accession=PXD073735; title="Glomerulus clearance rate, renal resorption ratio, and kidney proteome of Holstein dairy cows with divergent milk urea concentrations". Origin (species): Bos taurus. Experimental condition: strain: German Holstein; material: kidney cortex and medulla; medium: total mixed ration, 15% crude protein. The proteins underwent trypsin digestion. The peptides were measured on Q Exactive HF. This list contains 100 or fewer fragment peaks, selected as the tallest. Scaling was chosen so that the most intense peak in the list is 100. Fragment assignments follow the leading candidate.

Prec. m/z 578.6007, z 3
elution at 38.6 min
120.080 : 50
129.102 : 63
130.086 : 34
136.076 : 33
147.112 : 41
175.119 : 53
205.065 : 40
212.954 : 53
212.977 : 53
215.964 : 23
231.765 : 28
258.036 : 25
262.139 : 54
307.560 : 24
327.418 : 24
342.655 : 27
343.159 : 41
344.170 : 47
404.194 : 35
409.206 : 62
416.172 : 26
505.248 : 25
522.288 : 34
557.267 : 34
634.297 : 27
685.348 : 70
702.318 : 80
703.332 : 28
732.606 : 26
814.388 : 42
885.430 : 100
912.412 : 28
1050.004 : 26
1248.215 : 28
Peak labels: 120.080 -> immonium F, 129.102 -> y1-H2O, 130.086 -> y1-NH3, 136.076 -> immonium Y, 147.112 -> y1, 205.065 -> int(M[Oxidation]G), 262.139 -> y2, 342.655 -> b8-H2O^2, 404.194 -> b4, 409.206 -> y3, 416.172 -> b9-H2O^2, 522.288 -> y4, 557.267 -> precursor-CH4SO^3, 685.348 -> y5, 702.318 -> b8, 814.388 -> y6, 885.430 -> y7
Assignment: KM[Oxidation]GAPGSGM[Oxidation]AEYLFDK
Confidence: 0.99
Alternatives: n/a
Elemental formula: C75H116N18O25S2; Monoisotopic mass: 1732.7800 Da; Precursor mass error: +0.1 ppm; Explained intensity: 60%; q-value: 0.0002; Observed mass: 1732.780 Da; Residues whose order the peaks leave open: K1-A4, P5-G8